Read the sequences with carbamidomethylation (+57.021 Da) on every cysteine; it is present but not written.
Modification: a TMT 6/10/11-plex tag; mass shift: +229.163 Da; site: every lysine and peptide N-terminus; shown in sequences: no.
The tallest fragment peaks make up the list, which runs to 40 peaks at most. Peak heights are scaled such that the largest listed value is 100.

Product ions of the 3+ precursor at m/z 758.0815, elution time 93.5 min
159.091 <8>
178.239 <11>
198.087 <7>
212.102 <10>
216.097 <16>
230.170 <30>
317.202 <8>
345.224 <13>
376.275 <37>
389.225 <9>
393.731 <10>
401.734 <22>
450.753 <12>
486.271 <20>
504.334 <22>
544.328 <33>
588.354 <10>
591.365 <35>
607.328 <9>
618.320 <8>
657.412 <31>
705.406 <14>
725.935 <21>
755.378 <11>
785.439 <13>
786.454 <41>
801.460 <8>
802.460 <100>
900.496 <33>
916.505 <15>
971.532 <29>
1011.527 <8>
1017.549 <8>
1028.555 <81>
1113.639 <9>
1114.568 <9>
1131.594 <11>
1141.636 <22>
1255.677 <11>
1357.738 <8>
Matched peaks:
376.275 → y1+
504.334 → y2+
591.365 → y3+
705.406 → y4+
802.460 → y5+
401.734 → y5++
916.505 → y6+
1017.549 → y7+
1131.594 → y8+
317.202 → b1+
544.328 → b3+
657.412 → b4+
786.454 → b5+
900.496 → b6+
971.532 → b7+
1028.555 → b8+
1141.636 → b9+
1255.677 → b10+
785.439 → y5-NH3+
1114.568 → y8-NH3+
1011.527 → b8-NH3+
1113.639 → a9+
198.087 → internal-NT-H2O
212.102 → internal-NP
216.097 → internal-NT
230.170 → tag ion
Call: SLNLENAGINTNPNSQK
Confidence: very high, 99%
Formula: C90[13C]8H164N26[15N]2O33; Monoisotopic mass: 2271.2225 Da; Error: +0.1 ppm; Bonds covered: 15 of 16; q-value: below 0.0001; Source protein: thioredoxin-disulfide reductase (NADPH) (TXNRD2, A0ABI7ZIH2); Protein positions: 326-342; Taxon: Felis catus; Observed mass: 2271.223 Da; Residues whose order the peaks leave open: L2-N3

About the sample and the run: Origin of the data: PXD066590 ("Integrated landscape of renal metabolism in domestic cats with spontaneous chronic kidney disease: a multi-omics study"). Sample organism: Felis catus. Conditions of this sample: material: kidney cortex. Proteolysis was carried out with trypsin. Spectra from Orbitrap Fusion Lumos.